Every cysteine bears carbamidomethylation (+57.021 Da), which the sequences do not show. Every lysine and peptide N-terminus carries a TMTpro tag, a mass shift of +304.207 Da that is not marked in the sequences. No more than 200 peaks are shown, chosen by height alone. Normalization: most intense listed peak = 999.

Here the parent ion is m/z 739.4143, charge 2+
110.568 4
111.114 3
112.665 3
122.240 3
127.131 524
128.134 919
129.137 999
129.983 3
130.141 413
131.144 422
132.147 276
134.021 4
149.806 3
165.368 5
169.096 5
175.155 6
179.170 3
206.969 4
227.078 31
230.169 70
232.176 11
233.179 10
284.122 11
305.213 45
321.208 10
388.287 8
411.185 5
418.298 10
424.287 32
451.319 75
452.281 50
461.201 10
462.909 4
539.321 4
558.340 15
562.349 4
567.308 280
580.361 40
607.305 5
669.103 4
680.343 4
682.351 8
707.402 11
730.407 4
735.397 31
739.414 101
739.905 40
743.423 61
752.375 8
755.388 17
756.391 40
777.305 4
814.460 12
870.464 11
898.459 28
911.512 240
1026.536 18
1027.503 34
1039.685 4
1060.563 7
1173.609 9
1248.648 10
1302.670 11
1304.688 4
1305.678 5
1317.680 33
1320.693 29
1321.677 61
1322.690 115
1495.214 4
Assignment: FDPAYEK
Conf.: 0.99
Molecular formula: C57[13C]14H106N10[15N]4O19; Monoisotopic mass: 1476.8110 Da; Error: +2.1 ppm; Explained intensity: 88%; Precursor neutral mass: 1476.814 Da; Order not fixed by the main ion series: none
Assignments: 451.319 y1, 580.361 y2, 743.423 y3, 814.460 y4, 911.512 y5, 1026.536 y6, 452.281 b1, 567.308 b2, 735.397 b4, 898.459 b5, 1027.503 b6, 562.349 y2-H2O, 424.287 a1, 707.402 a4, 870.464 a5, 730.407 parent-H2O++, 739.414 parent++, 169.096 PA internal, 284.122 DPA internal, 461.201 PAYE internal, 305.213 intact tag, 127.131 reporter ion, 128.134 reporter ion, 129.137 reporter ion, 130.141 reporter ion, 131.144 reporter ion, 132.147 reporter ion

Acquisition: Enzyme: trypsin. The instrument was Orbitrap Exploris 480. Where isotope peaks gave a fragment's charge, it was converted to its singly charged m/z.